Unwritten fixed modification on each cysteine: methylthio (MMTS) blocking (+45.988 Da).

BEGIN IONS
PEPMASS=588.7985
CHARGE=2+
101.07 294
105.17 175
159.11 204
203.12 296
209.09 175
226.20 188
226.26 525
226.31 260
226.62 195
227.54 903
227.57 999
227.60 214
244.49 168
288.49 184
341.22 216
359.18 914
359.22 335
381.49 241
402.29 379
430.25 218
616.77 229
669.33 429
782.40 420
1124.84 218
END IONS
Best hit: [-17.0265]-QPSVLSSGYQK
Confidence: 0.90
Elemental formula: C52H81N13O18 | Theoretical neutral mass: 1175.5823 Da | Error: +0.2 ppm | Cleavages seen: 3 of 10 | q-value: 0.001 | Organism: Homo sapiens | Neutral mass: 1175.582 Da | Order not shown by the fragments: Q1-P2, S3-V4, S6-K11
Peak annotations: 669.33 [y6], 782.40 [y7], 101.07 [immonium Q], 209.09 [b2]

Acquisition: Species of origin: Homo sapiens. Recorded for this sample: strain: HEK293T; material: whole-cell lysate; extract: none (whole-cell digest); pool: Control-PEROXO and HA-PEROXO cells combined, high pH fractionated. The digestion used trypsin. Data were collected on Q Exactive HF-X.